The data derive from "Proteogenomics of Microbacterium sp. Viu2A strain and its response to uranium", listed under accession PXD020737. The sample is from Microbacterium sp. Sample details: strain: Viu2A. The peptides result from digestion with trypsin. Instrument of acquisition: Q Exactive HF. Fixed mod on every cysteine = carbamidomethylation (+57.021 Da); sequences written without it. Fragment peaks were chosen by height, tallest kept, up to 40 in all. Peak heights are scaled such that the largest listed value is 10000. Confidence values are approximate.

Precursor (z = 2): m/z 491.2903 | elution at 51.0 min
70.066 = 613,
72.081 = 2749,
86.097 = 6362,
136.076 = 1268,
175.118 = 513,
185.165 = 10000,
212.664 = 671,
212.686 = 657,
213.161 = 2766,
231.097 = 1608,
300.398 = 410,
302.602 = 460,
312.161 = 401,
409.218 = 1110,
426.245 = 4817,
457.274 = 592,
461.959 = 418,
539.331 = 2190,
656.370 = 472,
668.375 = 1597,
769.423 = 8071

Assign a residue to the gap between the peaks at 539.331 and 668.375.
A gap of 129.044 fits glutamate (E), residue mass 129.043.

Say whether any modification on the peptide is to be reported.
Negative.

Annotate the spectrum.
immonium P 70.066, immonium V 72.081, immonium L/I 86.097, y1 175.118, a2 185.165, b2 213.161, int. TE 231.097, y4-NH3 409.218, y4 426.245, y5 539.331, y6 668.375, y7 769.423

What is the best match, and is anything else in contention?
#1 LVTELPGPR - 99%

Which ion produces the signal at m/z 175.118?
The signal at m/z 175.118 is annotated y1: the last residue (R), charge 1+.

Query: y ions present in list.
y1, y4, y5, y6 and y7.

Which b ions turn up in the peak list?
b2.